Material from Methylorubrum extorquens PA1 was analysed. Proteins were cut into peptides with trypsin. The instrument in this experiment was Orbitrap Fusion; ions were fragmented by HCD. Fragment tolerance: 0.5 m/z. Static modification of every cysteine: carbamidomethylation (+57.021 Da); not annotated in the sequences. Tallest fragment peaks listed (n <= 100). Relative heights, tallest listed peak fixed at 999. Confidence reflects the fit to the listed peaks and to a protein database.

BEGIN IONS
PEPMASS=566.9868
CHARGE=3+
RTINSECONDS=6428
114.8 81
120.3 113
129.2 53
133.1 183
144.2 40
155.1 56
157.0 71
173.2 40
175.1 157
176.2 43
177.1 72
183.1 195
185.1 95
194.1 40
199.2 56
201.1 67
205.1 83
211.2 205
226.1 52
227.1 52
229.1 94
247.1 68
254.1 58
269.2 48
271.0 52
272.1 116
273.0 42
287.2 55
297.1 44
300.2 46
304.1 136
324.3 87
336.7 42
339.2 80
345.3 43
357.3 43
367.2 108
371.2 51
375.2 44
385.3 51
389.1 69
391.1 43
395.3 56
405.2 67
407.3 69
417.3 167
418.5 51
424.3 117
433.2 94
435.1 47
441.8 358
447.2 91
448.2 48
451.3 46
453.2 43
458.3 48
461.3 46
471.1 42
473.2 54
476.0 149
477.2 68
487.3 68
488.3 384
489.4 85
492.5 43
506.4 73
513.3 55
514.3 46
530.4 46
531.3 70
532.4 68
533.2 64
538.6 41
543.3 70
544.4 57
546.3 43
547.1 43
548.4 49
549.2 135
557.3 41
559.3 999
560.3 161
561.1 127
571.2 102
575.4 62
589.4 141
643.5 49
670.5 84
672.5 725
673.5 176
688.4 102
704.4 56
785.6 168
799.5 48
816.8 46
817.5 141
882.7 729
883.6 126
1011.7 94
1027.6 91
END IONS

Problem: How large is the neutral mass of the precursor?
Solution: Evaluating 3 × (m/z − 1.00728) gives 1697.939 Da.

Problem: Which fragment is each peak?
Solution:
120.3: imm. F
175.1: y1
183.1: b2-18
201.1: b2
272.1: b3
304.1: y2
367.2: b4-18
385.3: b4
417.3: y3
418.5: y3 M+1
424.3: b5-18
441.8: y8(2+)
488.3: y4
489.4: y4 M+1
559.3: y5
560.3: y5 M+1
571.2: b6-18 or b11(2+)
589.4: b6
670.5: b7-18
672.5: y6
673.5: y6 M+1
688.4: b7
785.6: y7 or y15(2+)
817.5: b8
882.7: y8
883.6: y8 M+1
1011.7: y9
1027.6: b10

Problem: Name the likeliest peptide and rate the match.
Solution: EAAIGFVEPLIAALER
Reliability: 99%
Alternatives: n/a

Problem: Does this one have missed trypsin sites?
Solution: There are none.

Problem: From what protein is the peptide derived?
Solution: ArsR family transcriptional regulator (KEC54_09185, A0AAX3WJE0), residues 89 to 104 (other genes whose proteins hold it: 1).

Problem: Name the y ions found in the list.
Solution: y1, y2, y3, y4, y5, y6, y8 and y9.